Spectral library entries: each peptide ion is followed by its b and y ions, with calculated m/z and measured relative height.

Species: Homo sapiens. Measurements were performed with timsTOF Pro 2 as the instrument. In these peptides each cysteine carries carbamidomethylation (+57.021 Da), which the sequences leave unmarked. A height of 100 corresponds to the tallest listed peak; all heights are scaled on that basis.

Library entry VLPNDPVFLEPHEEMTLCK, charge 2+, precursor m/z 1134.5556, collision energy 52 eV
781.358 / 100 (y6)
521.275 / 99 (y4)
420.228 / 67 (y3)
652.316 / 58 (y5)
1273.555 / 58 (y10)
1144.513 / 51 (y9)
1533.708 / 22 (y12)
735.404 / 19 (b7)

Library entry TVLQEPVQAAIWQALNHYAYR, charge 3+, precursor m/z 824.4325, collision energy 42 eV
661.325 / 100 (y10(2+))
788.905 / 80 (y13(2+))
1015.516 / 80 (y17(2+))
468.738 / 79 (y7(2+))
1135.564 / 72 (y9)
950.995 / 70 (y16(2+))
668.361 / 66 (b6)
823.385 / 64 (y6)
767.430 / 64 (b7)
338.182 / 62 (y2)
753.386 / 60 (y12(2+))
1067.558 / 60 (b19(2+))
1079.545 / 60 (y18(2+))
902.468 / 55 (y15(2+))
442.266 / 52 (b4)
936.469 / 50 (y7)
571.309 / 48 (b5)
852.934 / 48 (y14(2+))
314.207 / 47 (b3)
895.488 / 47 (b8)
1007.506 / 46 (y8)
1136.087 / 44 (y19(2+))
1321.644 / 29 (y10)
409.219 / 28 (y3)
1434.728 / 26 (y11)
709.342 / 25 (y5)
1576.802 / 20 (y13)
572.283 / 4 (y4)

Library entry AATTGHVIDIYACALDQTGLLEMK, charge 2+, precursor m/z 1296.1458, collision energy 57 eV
1213.621 / 100 (b12)
520.280 / 92 (y4)
751.410 / 75 (b8)
791.433 / 68 (y7)
539.257 / 62 (b6)
633.364 / 54 (y5)
866.437 / 51 (b9)
1142.584 / 40 (b11)
690.385 / 38 (y6)
638.326 / 36 (b7)
1034.519 / 12 (y9)

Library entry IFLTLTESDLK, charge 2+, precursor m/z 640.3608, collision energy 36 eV
906.478 / 100 (y8)
805.430 / 83 (y7)
475.292 / 81 (b4)
692.346 / 63 (y6)
591.298 / 60 (y5)
1019.562 / 46 (y9)

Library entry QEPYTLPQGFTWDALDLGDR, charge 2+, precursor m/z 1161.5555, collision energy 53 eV
759.400 / 100 (y7)
575.278 / 75 (y5)
1590.755 / 74 (y14)
1161.553 / 69 (y10)
290.146 / 61 (y2)
619.272 / 54 (b5)
460.251 / 52 (y4)
355.161 / 47 (b3)
347.167 / 42 (y3)
1365.643 / 35 (y12)
732.356 / 33 (b6)
1161.557 / 33 (b10)
1060.506 / 32 (y9)
518.225 / 31 (b4)
874.427 / 26 (y8)

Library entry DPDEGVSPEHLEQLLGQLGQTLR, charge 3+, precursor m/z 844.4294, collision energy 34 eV
717.313 / 100 (b13(2+))
922.937 / 93 (b17(2+))
979.479 / 82 (b18(2+))
700.278 / 75 (b7)
1038.066 / 72 (y19(2+))
960.021 / 65 (y17(2+))
574.331 / 62 (y5)
773.855 / 62 (b14(2+))
613.864 / 62 (y11(2+))
916.505 / 60 (y16(2+))
687.415 / 58 (y6)
457.157 / 57 (b4)
815.473 / 57 (y7)
517.309 / 53 (y4)
1160.101 / 53 (y21(2+))
1102.587 / 47 (y20(2+))
613.246 / 47 (b6)
514.178 / 46 (b5)
1355.764 / 45 (y12)
328.114 / 42 (b3)
985.579 / 28 (y9)
872.495 / 16 (y8)

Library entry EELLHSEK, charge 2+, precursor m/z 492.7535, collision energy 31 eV
838.394 / 100 (b7)
500.246 / 81 (y4)
259.092 / 65 (b2)
613.330 / 59 (y5)
726.414 / 53 (y6)

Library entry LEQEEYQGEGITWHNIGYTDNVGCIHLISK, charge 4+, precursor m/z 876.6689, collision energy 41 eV
597.372 / 100 (y5)
870.487 / 86 (y7)
792.341 / 84 (b6)
927.508 / 80 (y8)
1163.485 / 61 (b10)
710.456 / 47 (y6)
1140.619 / 44 (y10)

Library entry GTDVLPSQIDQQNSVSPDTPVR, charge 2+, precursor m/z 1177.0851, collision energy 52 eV
684.367 / 100 (y6)
371.240 / 75 (y3)
583.309 / 71 (b6)
771.400 / 71 (y7)
486.256 / 65 (b5)
870.468 / 60 (y8)
373.172 / 51 (b4)
472.288 / 49 (y4)
1026.510 / 48 (b10)
957.500 / 38 (y9)
1327.660 / 38 (y12)
1582.771 / 13 (b15)

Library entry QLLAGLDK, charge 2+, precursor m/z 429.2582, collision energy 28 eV
262.140 / 100 (y2)
616.366 / 79 (y6)
375.224 / 73 (y3)
503.282 / 70 (y5)
432.245 / 57 (y4)
729.451 / 33 (y7)

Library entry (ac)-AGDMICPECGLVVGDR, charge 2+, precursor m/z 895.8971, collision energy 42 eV
446.236 / 100 (y4)
1261.566 / 94 (y11)
290.146 / 92 (y2)
347.167 / 85 (y3)
658.388 / 83 (y6)
875.440 / 82 (y8)
545.304 / 80 (y5)
1004.483 / 79 (y9)
1101.536 / 74 (y10)
690.259 / 73 (b6)
1246.490 / 47 (b11)
787.311 / 36 (b7)
1133.406 / 36 (b10)
715.410 / 26 (y7)

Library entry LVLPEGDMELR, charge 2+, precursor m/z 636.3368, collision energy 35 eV
720.334 / 100 (y6)
213.160 / 84 (b2)
946.430 / 84 (y8)
548.286 / 71 (y4)
288.203 / 50 (y2)
417.246 / 46 (y3)
849.377 / 43 (y7)
1059.514 / 40 (y9)
326.244 / 38 (b3)
663.313 / 23 (y5)

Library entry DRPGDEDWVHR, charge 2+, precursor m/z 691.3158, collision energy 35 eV
956.422 / 100 (y7)
597.326 / 88 (y4)
670.279 / 82 (b6)
785.306 / 72 (b7)
541.237 / 69 (b5)
1110.496 / 64 (y9)
841.395 / 60 (y6)

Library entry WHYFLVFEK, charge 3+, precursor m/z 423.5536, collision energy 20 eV
634.277 / 100 (b4)
487.209 / 79 (b3)
423.224 / 68 (y3)
522.292 / 54 (y4)
324.146 / 48 (b2)
635.376 / 48 (y5)
318.192 / 44 (y5(2+))
541.787 / 42 (y8(2+))
747.361 / 35 (b5)
782.445 / 27 (y6)
846.430 / 26 (b6)